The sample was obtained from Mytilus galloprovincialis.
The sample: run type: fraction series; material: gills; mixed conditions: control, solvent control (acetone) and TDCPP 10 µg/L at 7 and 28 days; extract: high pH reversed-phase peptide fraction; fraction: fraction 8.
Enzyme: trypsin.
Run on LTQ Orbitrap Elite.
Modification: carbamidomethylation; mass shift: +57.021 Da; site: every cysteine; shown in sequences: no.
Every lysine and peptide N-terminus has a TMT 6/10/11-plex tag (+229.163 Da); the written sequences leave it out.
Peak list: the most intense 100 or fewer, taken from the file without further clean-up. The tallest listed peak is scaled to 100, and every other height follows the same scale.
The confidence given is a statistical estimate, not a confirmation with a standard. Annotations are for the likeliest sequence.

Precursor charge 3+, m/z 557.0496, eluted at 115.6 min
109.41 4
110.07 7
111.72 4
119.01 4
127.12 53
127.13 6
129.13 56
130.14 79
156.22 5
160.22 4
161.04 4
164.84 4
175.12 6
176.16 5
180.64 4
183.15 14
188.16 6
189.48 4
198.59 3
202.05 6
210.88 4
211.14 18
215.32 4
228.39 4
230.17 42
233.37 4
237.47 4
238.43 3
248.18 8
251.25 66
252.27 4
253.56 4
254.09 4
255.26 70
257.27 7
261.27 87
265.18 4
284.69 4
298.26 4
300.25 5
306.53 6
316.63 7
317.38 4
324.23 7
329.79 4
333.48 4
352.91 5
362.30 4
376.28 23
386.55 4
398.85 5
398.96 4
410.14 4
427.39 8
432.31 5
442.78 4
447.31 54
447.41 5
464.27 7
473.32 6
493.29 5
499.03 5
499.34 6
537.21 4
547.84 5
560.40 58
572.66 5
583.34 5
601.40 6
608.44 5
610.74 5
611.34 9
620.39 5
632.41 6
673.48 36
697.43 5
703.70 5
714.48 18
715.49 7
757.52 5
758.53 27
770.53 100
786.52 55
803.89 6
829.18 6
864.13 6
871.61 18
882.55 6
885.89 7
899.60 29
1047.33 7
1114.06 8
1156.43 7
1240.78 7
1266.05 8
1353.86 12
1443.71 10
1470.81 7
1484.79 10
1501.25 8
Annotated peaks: 127.12 reporter | 127.13 reporter | 129.13 reporter | 130.14 reporter | 230.17 cleaved tag | 324.23 int IPL | 376.28 y1 | 447.31 y2 | 560.40 y3 | 673.48 y4 | 758.53 a4 | 770.53 y5 | 786.52 b4 | 871.61 a5 | 899.60 b5
Proposed sequence: KAGAIPLLAK [firm, 99%]
Modifications: only the fixed ones
Monoisotopic mass: 1668.1270 Da
Intensity explained: 48%
Bond coverage: 6 of 9
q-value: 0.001